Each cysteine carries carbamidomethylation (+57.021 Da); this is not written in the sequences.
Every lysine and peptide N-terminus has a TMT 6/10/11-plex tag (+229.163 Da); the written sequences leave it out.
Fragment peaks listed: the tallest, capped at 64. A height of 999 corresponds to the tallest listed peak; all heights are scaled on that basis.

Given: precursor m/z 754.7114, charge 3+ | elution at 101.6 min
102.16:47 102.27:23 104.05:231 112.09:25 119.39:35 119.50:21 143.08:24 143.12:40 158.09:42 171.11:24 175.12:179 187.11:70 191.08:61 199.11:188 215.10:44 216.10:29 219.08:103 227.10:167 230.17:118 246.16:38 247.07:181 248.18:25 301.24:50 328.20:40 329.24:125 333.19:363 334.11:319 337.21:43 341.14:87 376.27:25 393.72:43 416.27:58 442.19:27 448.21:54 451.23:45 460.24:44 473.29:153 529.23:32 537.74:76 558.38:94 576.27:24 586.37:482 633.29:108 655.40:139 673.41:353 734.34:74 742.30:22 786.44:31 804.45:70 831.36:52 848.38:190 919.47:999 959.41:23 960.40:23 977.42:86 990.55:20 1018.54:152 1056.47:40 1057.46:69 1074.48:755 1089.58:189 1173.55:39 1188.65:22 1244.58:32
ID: VSGISMDVAVPENTGQDSAR
Assignment confidence: very strong
PTMs: only the fixed ones
Elemental formula: C90[13C]4H157N26[15N]O35S
Error: -1.6 ppm
Explained intensity: 94%
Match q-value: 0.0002
Source protein: Basement membrane-specific heparan sulfate proteoglycan core protein (Hspg2, E9PZ16)
Position in protein: 1102-1121
Taxon: Mus musculus
Measured neutral mass: 2261.112 Da
Order not fixed by the main ion series: none
Peak labels:
ion	m/z
y1 +R	175.12
y2 +A	246.16
y3 +S	333.19
y4 +D	448.21
y5 +Q	576.27
y6 +G	633.29
y7 +T	734.34
y8 +N	848.38
y9 +E	977.42
y10 +P	1074.48
y10(2+)	537.74
y11 +V	1173.55
y12 +A	1244.58
b1 +V	329.24
b2 +S	416.27
b3 +G	473.29
b4 +I	586.37
b5 +S	673.41
b6 +M	804.45
b7 +D	919.47
b8 +V	1018.54
b9 +A	1089.58
b10 +V	1188.65
y1-17	158.09
y4-17(2+)	216.10
y8-17	831.36
y9-18	959.41
y9-17	960.40
y10-18	1056.47
y10-17	1057.46
y10-17(2+)	529.23
b5-18	655.40
b6-18	786.44
a1	301.24
a4	558.38
a8	990.55
internal GI-28	143.12
internal GI	171.11
internal DV-28	187.11
internal SM-28	191.08
internal PE-28	199.11
internal DV	215.10
internal SM	219.08
internal PE	227.10
internal MD	247.07
internal SMD	334.11
internal PEN	341.14
internal PENT	442.19
immonium M	104.05
immonium R-17	112.09
intact tag	230.17

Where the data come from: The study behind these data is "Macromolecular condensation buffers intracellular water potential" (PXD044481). Taxonomy: Mus musculus. The sample: material: primary lung fibroblasts; tmt channels: control, hypoosmotic, hyperosmotic, low temperature, high temperature (duplicates) mixed in one run. The peptides result from digestion with trypsin. The peptide ions were fragmented by HCD; the mass spectrometer was Q Exactive.